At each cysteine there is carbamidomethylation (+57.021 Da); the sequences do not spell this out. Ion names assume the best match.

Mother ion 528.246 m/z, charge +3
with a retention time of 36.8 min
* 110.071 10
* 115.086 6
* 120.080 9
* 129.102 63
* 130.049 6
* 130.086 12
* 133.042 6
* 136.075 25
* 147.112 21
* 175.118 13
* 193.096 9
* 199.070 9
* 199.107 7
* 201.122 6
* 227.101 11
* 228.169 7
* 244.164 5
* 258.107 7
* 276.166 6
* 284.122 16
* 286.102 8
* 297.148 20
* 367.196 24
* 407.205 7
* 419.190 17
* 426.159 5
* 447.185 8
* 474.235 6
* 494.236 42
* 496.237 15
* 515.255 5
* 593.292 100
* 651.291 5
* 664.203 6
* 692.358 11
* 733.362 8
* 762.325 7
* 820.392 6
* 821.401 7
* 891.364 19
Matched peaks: [(129.102, "y1-H2O"), (130.086, "y1-NH3"), (133.042, "imm. C(cam)"), (136.075, "imm. Y"), (147.112, "y1"), (199.107, "internal PE-CO"), (227.101, "internal PE"), (228.169, "b2"), (258.107, "internal QE"), (284.122, "internal PEG"), (297.148, "y5^2+"), (367.196, "y3"), (447.185, "internal PEGY"), (474.235, "b4"), (496.237, "y4"), (593.292, "y5"), (692.358, "y6"), (762.325, "b6"), (821.401, "y7"), (891.364, "b7")]
What it could be:
1. VKMDCQEVPEGYK | very strong
Elemental formula: C67H107N17O23S2 | Backbone bonds with an ion: 8 of 12 | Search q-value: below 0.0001 | Protein's organism: Sparus aurata | Order taken from the database: V1-K2, M3-D4, C5-Q6, G11-Y12

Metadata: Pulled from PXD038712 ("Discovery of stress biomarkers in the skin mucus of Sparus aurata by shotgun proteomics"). Sample origin: Sparus aurata. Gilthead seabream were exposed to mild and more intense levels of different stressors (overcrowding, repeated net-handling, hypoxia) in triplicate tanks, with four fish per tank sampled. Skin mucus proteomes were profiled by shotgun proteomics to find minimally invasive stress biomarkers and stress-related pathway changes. The sample: material: skin mucus; treatment: hypoxia. Protease for the digest: trypsin. Data acquired on Q Exactive.